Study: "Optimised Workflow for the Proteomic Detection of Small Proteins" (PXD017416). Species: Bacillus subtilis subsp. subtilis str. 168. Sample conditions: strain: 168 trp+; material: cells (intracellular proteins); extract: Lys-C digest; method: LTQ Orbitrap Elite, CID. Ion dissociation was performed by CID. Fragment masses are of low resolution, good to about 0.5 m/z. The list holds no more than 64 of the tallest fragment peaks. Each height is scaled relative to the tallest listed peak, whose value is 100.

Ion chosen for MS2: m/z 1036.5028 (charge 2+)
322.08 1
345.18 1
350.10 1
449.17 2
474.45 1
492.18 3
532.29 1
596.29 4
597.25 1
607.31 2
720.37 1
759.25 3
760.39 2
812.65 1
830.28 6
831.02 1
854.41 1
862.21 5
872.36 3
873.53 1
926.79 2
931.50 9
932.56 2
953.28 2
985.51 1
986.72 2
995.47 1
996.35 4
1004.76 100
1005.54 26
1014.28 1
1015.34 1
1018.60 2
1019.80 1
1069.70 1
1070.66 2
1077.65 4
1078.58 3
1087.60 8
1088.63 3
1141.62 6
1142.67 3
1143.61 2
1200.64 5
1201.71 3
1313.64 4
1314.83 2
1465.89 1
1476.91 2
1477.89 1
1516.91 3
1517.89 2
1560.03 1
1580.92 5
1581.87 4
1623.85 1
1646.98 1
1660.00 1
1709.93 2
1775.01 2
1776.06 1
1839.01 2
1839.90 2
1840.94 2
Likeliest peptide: [+57.0215]-YEVM[+15.9949]YIIRPNIDEESK
Match probability: 0.80
Close rivals: YE[+57.0215]VM[+15.9949]YIIRPNIDEESK (0.05)
Too few site-determining ions to place the modification firmly.
Protein match: Small ribosomal subunit protein bS6 (rpsF, P21468)
Organism: Bacillus subtilis
Fragment assignments (first sequence): 492.18 [y4]; 596.29 [b4]; 597.25 [b4 iso1]; 759.25 [b5]; 760.39 [b5 iso1]; 862.21 [y14 2+]; 872.36 [b6]; 873.53 [b6 iso1]; 926.79 [y15 2+]; 931.50 [y8]; 932.56 [y8 iso1]; 1087.60 [y9]; 1088.63 [y9 iso1]; 1141.62 [b8]; 1142.67 [b8 iso1]; 1200.64 [y10]; 1201.71 [y10 iso1]; 1313.64 [y11]; 1314.83 [y11 iso1]; 1476.91 [y12]; 1477.89 [y12 iso1]; 1580.92 [b12]; 1581.87 [b12 iso1]; 1839.01 [b14]; 1839.90 [b14 iso1]